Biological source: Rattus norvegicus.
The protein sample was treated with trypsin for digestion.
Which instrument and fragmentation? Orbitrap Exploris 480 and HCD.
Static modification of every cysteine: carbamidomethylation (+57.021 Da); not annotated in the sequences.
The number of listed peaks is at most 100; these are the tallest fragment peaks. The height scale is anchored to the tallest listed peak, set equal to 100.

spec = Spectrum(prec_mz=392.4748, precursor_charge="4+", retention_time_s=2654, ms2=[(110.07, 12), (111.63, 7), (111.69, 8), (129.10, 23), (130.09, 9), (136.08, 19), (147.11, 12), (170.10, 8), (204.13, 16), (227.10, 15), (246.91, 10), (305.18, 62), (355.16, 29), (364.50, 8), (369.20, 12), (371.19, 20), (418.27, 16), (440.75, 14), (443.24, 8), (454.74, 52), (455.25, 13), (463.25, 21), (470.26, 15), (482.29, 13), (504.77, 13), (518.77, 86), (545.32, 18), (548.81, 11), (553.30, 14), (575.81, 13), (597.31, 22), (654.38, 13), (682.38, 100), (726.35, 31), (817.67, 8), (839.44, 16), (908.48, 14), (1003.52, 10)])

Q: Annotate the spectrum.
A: 147.11 y1 +K, 204.13 y2 +G, 305.18 y3 +T, 418.27 y4 +I, 545.32 b4, 682.38 b5 +H, 908.48 b7 +PE, 454.74 b7 2+, 518.77 b8 2+ +Q, 455.25 b11 3+ +LIT, 129.10 y1-H2O, 130.09 y1-NH3, 654.38 a5, 227.10 internal PE, 355.16 internal PEQ, 371.19 internal EQL, 110.07 imm. H

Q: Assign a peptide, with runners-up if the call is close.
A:
#1 RQLFHPEQLITGK | 99%

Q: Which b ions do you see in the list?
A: b4, b5, b7, b8 and b11.

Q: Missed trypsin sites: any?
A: 1 missed: after R1.